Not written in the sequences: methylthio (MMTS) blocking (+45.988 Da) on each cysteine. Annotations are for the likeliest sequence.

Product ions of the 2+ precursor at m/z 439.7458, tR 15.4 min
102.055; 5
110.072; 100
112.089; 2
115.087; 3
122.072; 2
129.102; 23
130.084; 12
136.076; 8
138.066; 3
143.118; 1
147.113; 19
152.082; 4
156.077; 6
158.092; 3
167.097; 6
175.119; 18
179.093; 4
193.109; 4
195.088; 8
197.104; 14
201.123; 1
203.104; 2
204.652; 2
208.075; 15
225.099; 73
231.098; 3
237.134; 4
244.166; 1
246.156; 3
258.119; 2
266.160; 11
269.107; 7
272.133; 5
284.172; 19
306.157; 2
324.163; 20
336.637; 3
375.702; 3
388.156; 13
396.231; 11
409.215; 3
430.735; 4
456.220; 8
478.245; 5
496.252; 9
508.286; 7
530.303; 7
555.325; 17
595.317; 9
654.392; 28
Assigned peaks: immonium H (110.07), y1-H2O (129.10), y1-NH3 (130.08), y1 (147.11), a2 (197.10), internal-VT (201.12), b2 (225.10), internal-HV (237.13), y2-H2O (266.16), y2 (284.17), b3-H2O (306.16), y7++ (396.23), b5-H2O (478.25), b5 (496.25), y5 (555.33), b6 (595.32), y6 (654.39)
Leading candidate: SHVTAVHK, 99%
Calculated monoisotopic mass: 877.4770 Da | Explained intensity: 66% | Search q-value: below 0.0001 | Order taken from the database: T4-A5

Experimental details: Material from Gallus gallus was analysed. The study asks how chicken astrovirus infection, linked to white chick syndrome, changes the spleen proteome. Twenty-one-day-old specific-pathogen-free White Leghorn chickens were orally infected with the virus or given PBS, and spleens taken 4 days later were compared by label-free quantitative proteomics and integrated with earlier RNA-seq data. Digestion of the proteins employed trypsin. The spectra were recorded on Q Exactive.